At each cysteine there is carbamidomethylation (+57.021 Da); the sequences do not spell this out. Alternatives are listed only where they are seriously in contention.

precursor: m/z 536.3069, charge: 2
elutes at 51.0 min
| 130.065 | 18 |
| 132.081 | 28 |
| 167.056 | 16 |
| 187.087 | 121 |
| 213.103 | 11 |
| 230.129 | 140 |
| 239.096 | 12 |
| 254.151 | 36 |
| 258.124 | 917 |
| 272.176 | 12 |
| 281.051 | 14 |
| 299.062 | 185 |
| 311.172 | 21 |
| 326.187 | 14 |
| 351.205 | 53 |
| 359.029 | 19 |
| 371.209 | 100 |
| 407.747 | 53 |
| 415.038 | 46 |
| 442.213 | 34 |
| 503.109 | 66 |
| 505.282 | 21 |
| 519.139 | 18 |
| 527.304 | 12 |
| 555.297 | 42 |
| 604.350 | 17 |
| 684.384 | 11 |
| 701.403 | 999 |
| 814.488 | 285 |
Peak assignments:
y4 505.28
y5 +V 604.35
y6 +P 701.40
y6++ 351.21
y7 +I 814.49
y7++ 407.75
b2 +AW 258.12
b3 +I 371.21
a2 230.13
prec-H2O++ 527.30
int. PVN 311.17
int. PVNM 442.21
int. PVNML 555.30
Shortlist: {"AWIPVNMLK": "98%"}
Mods: none; Molecular formula: C51H82N12O11S; Theoretical neutral mass: 1070.5947 Da; Error: +4.3 ppm; Explained intensity: 81%; Bond coverage: 4 of 8; From protein: Zinc finger CW-type PWWP domain protein 1 (ZCWPW1, Q9H0M4); Location: 370-378; Protein's organism: Homo sapiens

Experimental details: Taxonomy: Homo sapiens. The protease here was trypsin. Fragmentation = HCD.